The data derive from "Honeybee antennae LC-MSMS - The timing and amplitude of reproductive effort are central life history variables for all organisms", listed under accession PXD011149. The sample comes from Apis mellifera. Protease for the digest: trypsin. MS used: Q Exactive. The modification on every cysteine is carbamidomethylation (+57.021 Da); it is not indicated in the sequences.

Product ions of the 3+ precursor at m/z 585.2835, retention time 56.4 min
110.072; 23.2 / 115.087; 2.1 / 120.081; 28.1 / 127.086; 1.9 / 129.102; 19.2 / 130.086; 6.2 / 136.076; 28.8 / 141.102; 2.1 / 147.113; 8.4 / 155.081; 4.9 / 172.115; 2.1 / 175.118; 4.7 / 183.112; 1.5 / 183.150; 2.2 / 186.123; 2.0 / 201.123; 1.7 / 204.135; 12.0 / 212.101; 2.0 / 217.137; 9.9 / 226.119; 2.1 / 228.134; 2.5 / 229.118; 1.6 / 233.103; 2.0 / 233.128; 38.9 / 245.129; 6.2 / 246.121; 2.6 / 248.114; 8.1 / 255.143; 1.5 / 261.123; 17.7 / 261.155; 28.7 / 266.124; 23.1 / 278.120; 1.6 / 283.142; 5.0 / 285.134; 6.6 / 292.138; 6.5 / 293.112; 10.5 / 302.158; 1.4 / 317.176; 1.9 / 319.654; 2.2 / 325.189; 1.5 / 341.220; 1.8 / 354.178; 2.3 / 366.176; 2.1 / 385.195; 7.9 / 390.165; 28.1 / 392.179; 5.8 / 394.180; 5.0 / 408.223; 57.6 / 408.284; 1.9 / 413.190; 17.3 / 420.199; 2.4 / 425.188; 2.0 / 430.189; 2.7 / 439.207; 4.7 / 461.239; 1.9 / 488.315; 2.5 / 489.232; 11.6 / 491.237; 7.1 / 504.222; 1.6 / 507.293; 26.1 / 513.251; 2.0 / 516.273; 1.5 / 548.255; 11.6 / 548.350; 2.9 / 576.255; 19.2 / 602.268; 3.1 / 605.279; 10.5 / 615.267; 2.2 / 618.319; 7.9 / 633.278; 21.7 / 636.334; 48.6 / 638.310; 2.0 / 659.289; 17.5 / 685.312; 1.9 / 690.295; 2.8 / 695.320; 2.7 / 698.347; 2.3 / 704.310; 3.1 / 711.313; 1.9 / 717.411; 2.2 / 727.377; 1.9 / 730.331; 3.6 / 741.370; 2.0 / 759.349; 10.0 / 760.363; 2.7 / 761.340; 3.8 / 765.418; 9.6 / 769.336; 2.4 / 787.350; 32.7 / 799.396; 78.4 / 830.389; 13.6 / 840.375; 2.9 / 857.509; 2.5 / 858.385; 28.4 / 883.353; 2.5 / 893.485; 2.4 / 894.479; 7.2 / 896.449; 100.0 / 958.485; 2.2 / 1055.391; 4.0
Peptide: GAHFYGPGAPYEVFGGK
ID confidence: very strong, 99%
Mods: none
Monoisotopic mass: 1752.8260 Da
Mass error: +1.5 ppm
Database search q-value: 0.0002
Species: Apis mellifera
Order taken from the database: G1-H3
Interpreted peaks:
m/z 896.45: y8
m/z 799.40: y7
m/z 408.22: y4
m/z 636.33: y6
m/z 233.13: int PY-CO
m/z 787.35: b8
m/z 136.08: imm Y
m/z 261.16: y3
m/z 858.39: b9
m/z 120.08: imm F
m/z 390.17: int PYE
m/z 507.29: y5
m/z 110.07: imm H
m/z 266.12: b3
m/z 633.28: b6
m/z 129.10: y1-H2O
m/z 576.26: b5
m/z 261.12: int PY
m/z 413.19: b4
m/z 830.39: a9
m/z 204.14: y2
m/z 489.23: int PYEV
m/z 605.28: a6
m/z 293.11: int YE
m/z 147.11: y1
m/z 248.11: b3-H2O
m/z 618.32: y6-H2O
m/z 385.20: a4
m/z 285.13: int HF
m/z 130.09: y1-NH3
m/z 392.18: int YEV
m/z 394.18: b8^2+
m/z 283.14: int GPGA
m/z 155.08: int GP
m/z 730.33: b7
m/z 840.38: b9-H2O
m/z 769.34: b8-H2O
m/z 615.27: b6-H2O
m/z 226.12: int PGA
m/z 186.12: y2-H2O
m/z 212.10: int GPG
m/z 127.09: int GP-CO
m/z 201.12: int EV-CO
m/z 229.12: int EV